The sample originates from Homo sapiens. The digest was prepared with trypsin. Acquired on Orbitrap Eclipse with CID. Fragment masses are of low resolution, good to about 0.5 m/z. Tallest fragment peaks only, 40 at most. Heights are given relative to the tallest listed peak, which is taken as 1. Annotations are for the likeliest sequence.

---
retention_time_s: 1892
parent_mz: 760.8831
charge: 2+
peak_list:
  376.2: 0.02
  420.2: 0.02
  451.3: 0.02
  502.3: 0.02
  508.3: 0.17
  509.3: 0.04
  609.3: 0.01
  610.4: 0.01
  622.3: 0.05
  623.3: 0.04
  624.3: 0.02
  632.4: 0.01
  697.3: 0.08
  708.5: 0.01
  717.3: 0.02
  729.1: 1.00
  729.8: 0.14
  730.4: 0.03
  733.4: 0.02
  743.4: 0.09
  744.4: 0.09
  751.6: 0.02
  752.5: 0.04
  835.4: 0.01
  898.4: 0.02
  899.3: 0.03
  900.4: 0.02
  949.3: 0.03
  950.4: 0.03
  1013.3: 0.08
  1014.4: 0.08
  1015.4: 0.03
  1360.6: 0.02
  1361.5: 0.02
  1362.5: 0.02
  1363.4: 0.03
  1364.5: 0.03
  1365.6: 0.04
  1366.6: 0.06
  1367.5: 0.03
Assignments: {"y1+ +K(tmtpro)": 451.3, "y2+ +G": 508.3, "y5+ +EM(ox)N(deam)": 899.3, "y6+ +D": 1014.4, "b1+ +(tmtpro)-A": 376.2, "b3+ +MD": 622.3, "b5+ +EM(ox)": 898.4, "b6+ +N(deam)": 1013.3, "b4-H2O+": 733.4, "y2+ iso1": 509.3, "y5+ iso1": 900.4, "y6+ iso1": 1015.4}
Sequence: (tmtpro)-AMDEM(ox)N(deam)GK(tmtpro)
How sure: very high
Runners-up: none
PTMs: a TMTpro tag on the N-terminus, oxidation on M5, deamidation on N6 and a TMTpro tag on K8
Chemical formula: C50[13C]14H107N11[15N]4O22S2
Calculated mass: 1519.7508 Da
Error: +0.6 ppm
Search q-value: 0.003
Taxon: Homo sapiens
Observed mass: 1519.752 Da
Order not shown by the fragments: E4-M5